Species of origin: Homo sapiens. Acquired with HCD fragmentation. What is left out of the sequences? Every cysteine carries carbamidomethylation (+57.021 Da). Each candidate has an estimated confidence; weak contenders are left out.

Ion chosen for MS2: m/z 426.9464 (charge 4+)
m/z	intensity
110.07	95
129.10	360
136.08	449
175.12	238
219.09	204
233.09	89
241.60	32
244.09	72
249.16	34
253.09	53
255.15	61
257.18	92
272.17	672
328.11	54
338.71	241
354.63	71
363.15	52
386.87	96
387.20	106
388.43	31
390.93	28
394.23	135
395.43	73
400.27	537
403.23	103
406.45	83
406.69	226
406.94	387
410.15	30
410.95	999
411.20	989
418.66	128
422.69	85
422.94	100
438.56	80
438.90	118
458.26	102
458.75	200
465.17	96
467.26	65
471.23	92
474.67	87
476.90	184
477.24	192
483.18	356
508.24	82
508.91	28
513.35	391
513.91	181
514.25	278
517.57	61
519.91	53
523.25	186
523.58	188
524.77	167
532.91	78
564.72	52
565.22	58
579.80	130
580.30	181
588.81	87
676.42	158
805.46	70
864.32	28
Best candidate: M(+15.99)EDHQDQEYIKPR
Match confidence: secure
Formula: C71H109N21O26S | Theoretical neutral mass: 1703.7573 Da | Protein: UBX domain-containing protein 2B (UBXN2B, Q14CS0) | Position in protein: 197-209 | Species: Homo sapiens | Measured neutral mass: 1703.756 Da | Residues the ladder does not order: none
Ions assigned: 410.95: precursor-CH4SO++++ | 411.20: precursor-CH4SO++++ M+1 | 272.17: y2 | 400.27: y3 | 136.08: imm(Y) | 513.35: y4 | 338.71: y5++ | 175.12: y1 | 458.75: y7-NH3++ | 477.24: y11+++ M+1 | 476.90: y11+++ | 580.30: y9-NH3++ | 524.77: y8++ | 676.42: y5 | 394.23: y6-H2O++ | 579.80: y9-H2O++ | 438.90: y10+++ M+1 | 403.23: y6++ | 458.26: y7-H2O++ | 422.94: precursor-NH3++++ M+1 | 110.07: imm(H) | 257.18: y4++ | 588.81: y9++ | 422.69: precursor-NH3++++ | 438.56: y10+++ | 244.09: internal QD | 805.46: y6 | 467.26: y7++ | 255.15: y2-NH3 | 328.11: b3-CH4SO | 519.91: y12+++ | 253.09: internal DH